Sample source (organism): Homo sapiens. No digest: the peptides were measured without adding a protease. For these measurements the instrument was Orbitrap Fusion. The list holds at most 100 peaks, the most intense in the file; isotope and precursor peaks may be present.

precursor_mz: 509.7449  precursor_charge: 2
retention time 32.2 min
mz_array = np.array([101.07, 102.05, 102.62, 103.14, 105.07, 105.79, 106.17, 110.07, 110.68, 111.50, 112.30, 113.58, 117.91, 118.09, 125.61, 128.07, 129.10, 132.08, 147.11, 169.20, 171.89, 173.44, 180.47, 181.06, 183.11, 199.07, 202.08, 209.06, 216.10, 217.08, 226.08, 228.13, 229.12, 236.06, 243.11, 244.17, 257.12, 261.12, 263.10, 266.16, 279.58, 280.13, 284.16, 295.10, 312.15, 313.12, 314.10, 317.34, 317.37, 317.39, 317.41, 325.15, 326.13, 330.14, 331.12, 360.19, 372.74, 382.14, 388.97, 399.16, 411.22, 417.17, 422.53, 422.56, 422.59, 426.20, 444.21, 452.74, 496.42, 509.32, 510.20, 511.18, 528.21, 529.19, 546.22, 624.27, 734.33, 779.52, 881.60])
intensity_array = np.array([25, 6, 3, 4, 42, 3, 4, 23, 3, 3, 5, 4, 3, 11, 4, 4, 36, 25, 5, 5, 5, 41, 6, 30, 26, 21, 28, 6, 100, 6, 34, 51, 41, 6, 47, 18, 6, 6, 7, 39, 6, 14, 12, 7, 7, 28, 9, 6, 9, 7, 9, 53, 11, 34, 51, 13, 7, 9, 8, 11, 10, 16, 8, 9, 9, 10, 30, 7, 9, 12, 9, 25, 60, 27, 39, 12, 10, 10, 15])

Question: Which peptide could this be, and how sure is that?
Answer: SQNSEINQV
ID confidence: 99%

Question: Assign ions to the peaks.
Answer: y1 at 118.09, y3 at 360.19, b2 at 216.10, b3 at 330.14, b4 at 417.17, b5 at 546.22, y2-H2O at 228.13, y2-NH3 at 229.12, b2-NH3 at 199.07, b3-NH3 at 313.12, b4-H2O at 399.16, b5-H2O at 528.21, b5-NH3 at 529.19, int. NSE at 331.12, int. NSEI at 444.21, imm(Q) at 101.07, imm(E) at 102.05

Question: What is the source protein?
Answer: Zinc finger SWIM domain-containing protein 6 (ZSWIM6, Q9HCJ5), residues 335 to 343.

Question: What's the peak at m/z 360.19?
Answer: Peak m/z 360.19 -> y3: the last 3 residues (NQV), charge 1+.

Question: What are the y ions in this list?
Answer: y1 and y3.

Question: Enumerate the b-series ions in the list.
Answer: b2, b3, b4 and b5.